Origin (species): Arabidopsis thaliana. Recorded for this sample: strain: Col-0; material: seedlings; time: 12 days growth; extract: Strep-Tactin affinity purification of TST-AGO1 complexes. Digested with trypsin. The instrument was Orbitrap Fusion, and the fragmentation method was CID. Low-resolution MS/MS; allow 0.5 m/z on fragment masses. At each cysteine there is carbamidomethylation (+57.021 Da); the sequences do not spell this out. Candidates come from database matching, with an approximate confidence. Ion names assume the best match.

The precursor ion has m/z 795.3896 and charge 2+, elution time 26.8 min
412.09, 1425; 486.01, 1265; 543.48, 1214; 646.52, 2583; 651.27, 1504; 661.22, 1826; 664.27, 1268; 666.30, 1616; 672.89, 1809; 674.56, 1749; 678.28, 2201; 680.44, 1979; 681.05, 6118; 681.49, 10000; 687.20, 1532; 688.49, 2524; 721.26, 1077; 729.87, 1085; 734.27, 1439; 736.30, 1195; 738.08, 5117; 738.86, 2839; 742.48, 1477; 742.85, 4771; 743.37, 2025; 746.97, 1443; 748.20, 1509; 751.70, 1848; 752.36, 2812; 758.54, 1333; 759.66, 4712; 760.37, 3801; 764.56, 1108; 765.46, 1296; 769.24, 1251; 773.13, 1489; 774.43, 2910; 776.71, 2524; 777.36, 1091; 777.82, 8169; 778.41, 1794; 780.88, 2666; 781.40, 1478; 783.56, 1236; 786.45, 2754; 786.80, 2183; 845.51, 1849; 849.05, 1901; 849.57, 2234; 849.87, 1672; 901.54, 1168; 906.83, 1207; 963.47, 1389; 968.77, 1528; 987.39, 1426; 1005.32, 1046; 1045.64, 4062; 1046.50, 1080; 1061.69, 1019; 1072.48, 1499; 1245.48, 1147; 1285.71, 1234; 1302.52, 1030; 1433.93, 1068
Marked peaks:
mz,ion
646.52,y6
774.43,y7 +Q
845.51,y8 +A
1045.64,y10 +AE
1302.52,y12 +QE
1245.48,b11
1285.71,y12-NH3
786.45,parent-H2O^2+
1046.50,y10 isotope
Likeliest peptide: MRQEAEAQATEVAR, probability 90%
Modifications: none | Backbone bonds with an ion: 6 of 13 | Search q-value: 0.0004 | Source protein: SH3 domain-containing protein 2 (SH3P2, Q8VWF1) | Taxon: Arabidopsis thaliana | Precursor neutral mass: 1588.765 Da | Residues whose order the peaks leave open: M1-R2, Q3-E4, A5-E6, A9-E11, V12-R14